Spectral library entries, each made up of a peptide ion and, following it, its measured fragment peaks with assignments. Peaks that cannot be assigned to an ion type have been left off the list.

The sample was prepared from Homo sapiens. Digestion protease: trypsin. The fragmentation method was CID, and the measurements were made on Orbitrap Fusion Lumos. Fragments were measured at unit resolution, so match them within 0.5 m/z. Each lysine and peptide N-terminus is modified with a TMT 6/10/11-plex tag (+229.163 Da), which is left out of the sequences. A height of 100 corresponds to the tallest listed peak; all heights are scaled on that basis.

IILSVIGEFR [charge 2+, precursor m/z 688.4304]
315.17 35 a1
322.27 100 y2
343.23 31 b1
456.19 15 b2
508.15 12 y4
638.45 9 b4-H2O
755.37 16 b5
868.42 25 b6
920.41 13 y8
925.43 27 b7
926.51 15 b7 iso1
1033.52 68 y9
1034.45 12 y9 iso1
1054.50 51 b8
1055.40 22 b8 iso1
Chance of being right: 99%

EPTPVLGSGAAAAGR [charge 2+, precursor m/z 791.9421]
331.25 18 a1
359.18 44 b1
360.13 2 b1 iso1
374.19 2 y4
456.22 2 b2
529.25 3 a3
539.21 3 b3-H2O
557.27 11 b3
573.26 3 y7
717.34 15 y9
718.38 2 y9 iso1
725.50 4 a5
753.43 11 b5
782.97 5 precursor-H2O 2+
830.43 14 y10
831.41 4 y10 iso1
866.44 7 b6
923.52 2 b7
1026.50 29 y12
1027.59 6 y12 iso1
1127.56 2 y13
1138.69 2 b10
1206.64 3 y14-H2O
1207.51 2 y14-H2O iso1
1209.64 3 b11
1224.66 100 y14
1225.62 24 y14 iso1
1280.67 2 b12
1408.65 3 b14
Chance of being right: 99%